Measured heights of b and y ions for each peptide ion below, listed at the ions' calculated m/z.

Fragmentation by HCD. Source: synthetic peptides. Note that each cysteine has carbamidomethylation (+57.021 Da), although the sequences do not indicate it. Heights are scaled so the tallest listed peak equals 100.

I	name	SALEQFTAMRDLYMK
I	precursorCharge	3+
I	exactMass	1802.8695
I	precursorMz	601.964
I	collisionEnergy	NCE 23
mass/charge	Height (%)	annotation
147.113	4	y1
159.076	29	b2
272.160	15	b3
278.153	2	y2
401.203	7	b4
514.257	4	y8^2+
554.301	2	y4
564.781	9	y9^2+
638.315	18	y10^2+
702.344	54	y11^2+
766.865	92	y12^2+
823.407	100	y13^2+
858.926	4	y14^2+

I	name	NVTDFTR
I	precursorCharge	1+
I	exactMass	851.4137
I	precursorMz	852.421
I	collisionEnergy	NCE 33
mass/charge	Height (%)	annotation
175.119	40	y1
214.119	22	b2
276.167	8	y2
315.166	6	b3
423.235	100	y3
430.193	18	b4
538.262	9	y4
678.309	6	b6

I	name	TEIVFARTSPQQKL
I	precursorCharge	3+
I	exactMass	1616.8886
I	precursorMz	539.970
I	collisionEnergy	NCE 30
mass/charge	Height (%)	annotation
132.102	15	y1
231.098	92	b2
260.197	18	y2
307.187	1	y5^2+
344.182	15	b3
388.255	4	y3
443.250	2	b4
514.796	10	y9^2+
588.330	52	y10^2+
613.367	8	y5
637.864	84	y11^2+
694.406	100	y12^2+
743.904	4	b13^2+
758.928	15	y13^2+
957.548	1	y8
1028.585	2	y9
1175.653	4	y10

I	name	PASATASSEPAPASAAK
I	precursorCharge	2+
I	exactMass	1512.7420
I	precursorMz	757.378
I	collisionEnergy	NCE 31
mass/charge	Height (%)	annotation
147.113	8	y1
169.097	46	b2
218.150	12	y2
256.129	53	b3
289.187	9	y3
327.166	35	b4
376.219	15	y4
428.214	21	b5
447.256	3	y5
499.251	18	b6
544.309	69	y6
586.283	8	b7
615.346	6	y7
673.333	5	y15^2+
712.399	100	y8
802.358	11	b9
841.441	16	y9
899.411	2	b10
928.473	33	y10
970.448	11	b11
1015.505	57	y11
1086.543	40	y12
1187.590	27	y13
1258.627	8	y14
1345.659	16	y15
1416.697	3	y16

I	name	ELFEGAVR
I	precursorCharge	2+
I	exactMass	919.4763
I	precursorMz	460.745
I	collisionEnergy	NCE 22
mass/charge	Height (%)	annotation
175.119	11	y1
243.134	29	b2
274.187	14	y2
339.682	50	y6^2+
345.224	8	y3
390.202	4	b3
396.224	3	y7^2+
402.246	100	y4
519.245	2	b4
531.289	74	y5
678.357	80	y6
791.441	2	y7

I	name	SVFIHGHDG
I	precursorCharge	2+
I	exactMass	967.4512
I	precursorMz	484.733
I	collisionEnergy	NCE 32
mass/charge	Height (%)	annotation
187.108	51	b2
191.066	9	y2
261.606	21	y5^2+
318.148	12	y6^2+
328.125	50	y3
334.176	25	b3
385.147	60	y4
389.703	1	b7^2+
391.683	33	y7^2+
441.217	5	y8^2+
522.206	100	y5
584.319	2	b5
635.290	32	y6
641.341	2	b6
782.358	59	y7
881.426	1	y8

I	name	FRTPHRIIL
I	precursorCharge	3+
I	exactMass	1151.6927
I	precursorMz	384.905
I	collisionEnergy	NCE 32
mass/charge	Height (%)	annotation
132.102	13	y1
245.186	3	y2
304.177	10	b2
320.172	4	b5^2+
398.222	100	b6^2+
405.224	12	b3
454.764	25	b7^2+
502.277	1	b4
503.319	4	y8^2+
511.306	8	b8^2+
514.371	14	y4
639.336	5	b5
651.430	10	y5
748.483	2	y6